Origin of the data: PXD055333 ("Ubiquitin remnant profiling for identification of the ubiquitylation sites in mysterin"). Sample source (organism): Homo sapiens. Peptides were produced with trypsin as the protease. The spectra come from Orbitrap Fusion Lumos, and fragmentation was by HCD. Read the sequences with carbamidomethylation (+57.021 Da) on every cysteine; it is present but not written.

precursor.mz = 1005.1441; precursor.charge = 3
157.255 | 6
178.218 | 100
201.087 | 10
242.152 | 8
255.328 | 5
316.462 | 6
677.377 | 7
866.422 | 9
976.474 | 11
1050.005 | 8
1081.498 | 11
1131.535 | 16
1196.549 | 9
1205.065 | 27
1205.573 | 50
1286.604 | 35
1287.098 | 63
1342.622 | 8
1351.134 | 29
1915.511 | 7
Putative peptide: EALQYFYFLRDEK[GG]DSQGENMFLR (confidence 90%)
PTMs: a diglycine remnant of ubiquitin on K13
Chemical formula: C135H197N35O42S
Theoretical neutral mass: 3012.4076 Da
Precursor error: +0.9 ppm
Matched intensity: 59%
Bonds covered: 9 of 22
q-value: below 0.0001
Source protein: Nuclear pore complex protein Nup93 (NUP93, Q8N1F7)
Position in protein: 546-568
Organism: Homo sapiens
Measured neutral mass: 3012.410 Da
What each peak is:
mz,ion
201.09,b2
866.42,y7
976.47,y15++
1050.01,y16++
1081.50,y9
1131.54,y17++
1196.55,y10
1205.07,y18++
1205.57,y18++ iso1
1286.60,y19++
1287.10,y19++ iso1